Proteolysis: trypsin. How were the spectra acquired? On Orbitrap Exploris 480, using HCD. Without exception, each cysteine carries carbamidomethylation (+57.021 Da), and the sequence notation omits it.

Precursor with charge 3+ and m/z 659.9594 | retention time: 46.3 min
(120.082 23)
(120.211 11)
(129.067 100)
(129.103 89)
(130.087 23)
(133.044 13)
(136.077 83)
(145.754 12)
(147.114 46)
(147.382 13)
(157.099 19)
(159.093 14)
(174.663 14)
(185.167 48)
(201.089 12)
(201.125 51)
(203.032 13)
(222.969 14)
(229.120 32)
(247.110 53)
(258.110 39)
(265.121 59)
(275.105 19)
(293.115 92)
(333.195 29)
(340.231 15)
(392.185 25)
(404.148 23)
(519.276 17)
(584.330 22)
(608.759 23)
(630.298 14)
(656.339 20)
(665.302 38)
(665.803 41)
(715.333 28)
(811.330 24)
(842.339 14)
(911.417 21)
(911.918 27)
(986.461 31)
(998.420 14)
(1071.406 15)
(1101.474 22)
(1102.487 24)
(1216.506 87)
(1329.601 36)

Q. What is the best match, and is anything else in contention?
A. GAEYEVIDDSQDHWWK
Conf.: confident

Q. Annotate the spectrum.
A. 129.067: b2; 293.115: int EY; 129.103: y1-H2O; 1216.506: y9; 136.077: Imm-Y; 265.121: int EY-CO; 201.125: int EV-CO; 147.114: y1; 665.803: y10^2+ M+1; 258.110: b3; 665.302: y10^2+; 1329.601: y10; 229.120: int EV; 986.461: y7; 333.195: y2; 392.185: int YEV; 1102.487: y8 M+1; 130.087: y1-NH3; 608.759: y9^2+; 1101.474: y8; 656.339: y4; 275.105: int EY-H2O; 519.276: y3; 159.093: Imm-W; 201.089: int AE

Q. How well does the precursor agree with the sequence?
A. Calculation gives m/z 659.9586, hence an error of +1.2 ppm.

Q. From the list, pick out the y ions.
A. y1, y2, y3, y4, y7, y8, y9 and y10.